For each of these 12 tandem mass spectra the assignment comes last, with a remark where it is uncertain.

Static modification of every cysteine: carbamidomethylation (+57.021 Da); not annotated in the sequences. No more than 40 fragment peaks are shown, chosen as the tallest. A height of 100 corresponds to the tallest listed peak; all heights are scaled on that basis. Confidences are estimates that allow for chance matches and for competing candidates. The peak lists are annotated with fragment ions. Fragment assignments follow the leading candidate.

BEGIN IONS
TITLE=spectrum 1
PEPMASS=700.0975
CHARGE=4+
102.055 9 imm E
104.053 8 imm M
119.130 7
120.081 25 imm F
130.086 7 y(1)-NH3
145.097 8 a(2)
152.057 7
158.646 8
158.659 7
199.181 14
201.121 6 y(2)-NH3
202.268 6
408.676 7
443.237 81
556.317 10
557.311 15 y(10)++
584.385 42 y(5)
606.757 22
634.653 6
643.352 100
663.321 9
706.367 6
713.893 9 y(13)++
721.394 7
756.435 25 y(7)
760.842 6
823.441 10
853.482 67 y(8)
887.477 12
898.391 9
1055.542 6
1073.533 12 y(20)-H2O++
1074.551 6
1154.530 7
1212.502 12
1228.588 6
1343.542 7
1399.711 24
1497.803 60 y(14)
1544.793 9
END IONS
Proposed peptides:
1) ATPHINAEM[Oxidation]GDFADVVLM[Oxidation]PGDPLRAK (60%)

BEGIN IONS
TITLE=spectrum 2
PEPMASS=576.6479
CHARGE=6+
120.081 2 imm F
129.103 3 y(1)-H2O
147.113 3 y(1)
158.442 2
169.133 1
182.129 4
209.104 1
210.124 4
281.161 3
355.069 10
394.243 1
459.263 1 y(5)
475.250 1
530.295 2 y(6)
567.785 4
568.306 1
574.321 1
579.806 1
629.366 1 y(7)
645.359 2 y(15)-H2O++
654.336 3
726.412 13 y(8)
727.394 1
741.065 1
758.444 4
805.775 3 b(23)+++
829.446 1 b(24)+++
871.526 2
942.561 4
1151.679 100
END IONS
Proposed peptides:
1) AVAHPELFLSEAKGHAKPYTAPVAATAPVAASGPK (60%)

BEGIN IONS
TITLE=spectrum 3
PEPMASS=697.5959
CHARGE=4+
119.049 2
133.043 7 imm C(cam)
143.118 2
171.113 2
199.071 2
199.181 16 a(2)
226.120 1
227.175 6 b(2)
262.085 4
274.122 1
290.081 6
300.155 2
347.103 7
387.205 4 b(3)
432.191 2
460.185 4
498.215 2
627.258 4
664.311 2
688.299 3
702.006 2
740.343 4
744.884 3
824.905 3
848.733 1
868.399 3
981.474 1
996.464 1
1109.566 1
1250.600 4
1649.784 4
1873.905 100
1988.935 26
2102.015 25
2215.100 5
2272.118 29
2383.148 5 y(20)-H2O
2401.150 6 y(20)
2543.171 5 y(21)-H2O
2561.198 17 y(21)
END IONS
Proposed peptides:
1) LLCDESTLQQWRYPPSGFGITYR (60%)

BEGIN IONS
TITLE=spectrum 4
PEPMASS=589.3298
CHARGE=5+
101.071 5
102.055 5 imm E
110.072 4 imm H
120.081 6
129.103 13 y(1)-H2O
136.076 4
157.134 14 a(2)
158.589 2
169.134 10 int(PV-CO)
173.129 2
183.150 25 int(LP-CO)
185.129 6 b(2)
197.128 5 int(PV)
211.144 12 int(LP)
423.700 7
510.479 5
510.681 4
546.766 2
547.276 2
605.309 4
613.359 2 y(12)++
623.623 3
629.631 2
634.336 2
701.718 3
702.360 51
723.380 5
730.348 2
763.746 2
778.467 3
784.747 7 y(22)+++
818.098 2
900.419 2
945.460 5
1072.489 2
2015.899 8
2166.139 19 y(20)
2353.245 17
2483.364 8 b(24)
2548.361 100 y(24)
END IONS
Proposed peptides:
1) ALPLPVSVPSHCALM[Oxidation]KPAADKLAVELAK (60%)

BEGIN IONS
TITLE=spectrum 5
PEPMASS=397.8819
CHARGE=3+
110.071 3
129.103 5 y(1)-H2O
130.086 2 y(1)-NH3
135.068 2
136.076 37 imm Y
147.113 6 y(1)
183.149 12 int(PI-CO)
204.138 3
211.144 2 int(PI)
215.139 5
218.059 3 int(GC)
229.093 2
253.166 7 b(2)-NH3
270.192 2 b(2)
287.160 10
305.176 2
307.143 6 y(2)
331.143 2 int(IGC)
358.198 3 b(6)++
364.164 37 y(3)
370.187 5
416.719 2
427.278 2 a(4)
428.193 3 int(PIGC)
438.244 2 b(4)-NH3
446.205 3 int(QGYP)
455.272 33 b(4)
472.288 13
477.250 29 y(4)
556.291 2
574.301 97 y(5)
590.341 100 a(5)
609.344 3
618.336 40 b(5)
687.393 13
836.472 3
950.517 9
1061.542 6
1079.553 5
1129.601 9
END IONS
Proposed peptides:
1) IRQGYPIGCK (99%)

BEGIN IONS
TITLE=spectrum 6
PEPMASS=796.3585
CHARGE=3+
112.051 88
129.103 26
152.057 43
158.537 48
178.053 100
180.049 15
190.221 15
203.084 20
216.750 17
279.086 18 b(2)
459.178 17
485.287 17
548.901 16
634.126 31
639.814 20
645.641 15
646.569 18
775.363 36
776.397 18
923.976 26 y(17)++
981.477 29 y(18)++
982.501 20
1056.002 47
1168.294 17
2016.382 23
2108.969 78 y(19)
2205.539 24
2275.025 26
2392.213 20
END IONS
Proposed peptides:
1) M[Oxidation]MM[Oxidation]DSSNQQSNAKVELLDSAR (30%)
2) MM[Oxidation]M[Oxidation]DSSNQQSNAKVELLDSAR (25%)
The peaks do not settle the modification site.

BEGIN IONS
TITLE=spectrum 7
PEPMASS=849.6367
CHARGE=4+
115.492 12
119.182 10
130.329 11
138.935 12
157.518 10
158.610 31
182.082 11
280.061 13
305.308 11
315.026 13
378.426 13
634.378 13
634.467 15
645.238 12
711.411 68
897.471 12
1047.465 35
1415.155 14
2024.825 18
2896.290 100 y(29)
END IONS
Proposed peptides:
1) AWNQPGNNGQDRDPWGSSKPGGNSEGNGNKGGR (60%)

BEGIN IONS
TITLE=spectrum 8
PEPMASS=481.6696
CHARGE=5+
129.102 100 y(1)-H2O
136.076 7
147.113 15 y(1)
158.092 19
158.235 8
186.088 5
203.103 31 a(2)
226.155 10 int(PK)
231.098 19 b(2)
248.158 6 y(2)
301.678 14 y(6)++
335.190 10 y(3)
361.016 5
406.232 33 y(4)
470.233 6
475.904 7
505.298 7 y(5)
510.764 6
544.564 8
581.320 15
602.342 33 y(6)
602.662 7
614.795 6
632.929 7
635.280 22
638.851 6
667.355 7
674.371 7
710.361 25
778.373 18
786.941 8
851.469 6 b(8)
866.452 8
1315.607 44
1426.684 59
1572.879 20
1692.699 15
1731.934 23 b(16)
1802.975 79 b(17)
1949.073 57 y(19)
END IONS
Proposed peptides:
1) TEPKPVAQTPKRTEPAAPVASTK (90%)

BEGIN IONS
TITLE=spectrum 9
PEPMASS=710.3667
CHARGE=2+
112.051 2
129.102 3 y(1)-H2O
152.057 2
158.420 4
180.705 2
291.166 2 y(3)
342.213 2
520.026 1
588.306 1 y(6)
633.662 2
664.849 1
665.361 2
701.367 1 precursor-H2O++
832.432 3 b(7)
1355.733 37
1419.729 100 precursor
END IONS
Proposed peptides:
1) M[Oxidation]RLNTLSPAEGSK (60%)

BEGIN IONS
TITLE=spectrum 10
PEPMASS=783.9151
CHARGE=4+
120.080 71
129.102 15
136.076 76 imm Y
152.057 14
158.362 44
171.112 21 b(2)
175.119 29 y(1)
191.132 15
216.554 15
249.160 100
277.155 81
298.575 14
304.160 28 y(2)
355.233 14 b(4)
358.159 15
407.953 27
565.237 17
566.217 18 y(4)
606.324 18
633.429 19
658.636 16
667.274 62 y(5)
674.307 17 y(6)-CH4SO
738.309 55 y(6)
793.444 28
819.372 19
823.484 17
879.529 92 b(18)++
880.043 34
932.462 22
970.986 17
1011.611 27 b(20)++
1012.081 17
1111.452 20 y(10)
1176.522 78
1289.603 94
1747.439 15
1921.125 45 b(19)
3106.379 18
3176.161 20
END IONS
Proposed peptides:
1) GIIAALGPDGKPSRIVVIYTTGSQATM[Oxidation]DER (90%)

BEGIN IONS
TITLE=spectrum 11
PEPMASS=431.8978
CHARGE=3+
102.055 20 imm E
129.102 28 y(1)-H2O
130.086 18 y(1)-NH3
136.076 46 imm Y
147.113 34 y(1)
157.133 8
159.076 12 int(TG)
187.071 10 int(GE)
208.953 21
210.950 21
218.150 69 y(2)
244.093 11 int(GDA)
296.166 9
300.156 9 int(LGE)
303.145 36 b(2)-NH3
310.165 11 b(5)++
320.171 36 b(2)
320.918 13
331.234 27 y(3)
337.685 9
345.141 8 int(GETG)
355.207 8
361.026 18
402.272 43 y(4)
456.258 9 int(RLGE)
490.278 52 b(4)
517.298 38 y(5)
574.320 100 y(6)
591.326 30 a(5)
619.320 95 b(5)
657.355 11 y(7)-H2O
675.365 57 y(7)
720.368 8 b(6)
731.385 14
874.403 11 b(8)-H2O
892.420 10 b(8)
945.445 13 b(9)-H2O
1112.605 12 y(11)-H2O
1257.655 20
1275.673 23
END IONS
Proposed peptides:
1) YRLGETGDAIAK (99%)

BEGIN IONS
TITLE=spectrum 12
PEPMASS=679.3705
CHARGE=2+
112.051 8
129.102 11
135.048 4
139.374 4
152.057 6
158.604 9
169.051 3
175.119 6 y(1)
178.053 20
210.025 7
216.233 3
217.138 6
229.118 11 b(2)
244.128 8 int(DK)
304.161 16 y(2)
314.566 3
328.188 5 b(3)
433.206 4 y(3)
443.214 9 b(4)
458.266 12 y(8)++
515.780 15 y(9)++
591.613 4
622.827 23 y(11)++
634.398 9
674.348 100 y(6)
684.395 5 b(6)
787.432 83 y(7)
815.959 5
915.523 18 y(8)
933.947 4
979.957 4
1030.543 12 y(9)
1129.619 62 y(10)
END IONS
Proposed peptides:
1) LDVDKLGALEER (99%)

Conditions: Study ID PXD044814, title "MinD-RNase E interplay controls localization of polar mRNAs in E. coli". The sample material stems from Escherichia coli. The protease used was trypsin. Instrument used: Q Exactive Plus. Where isotope peaks gave a fragment's charge, it was converted to its singly charged m/z.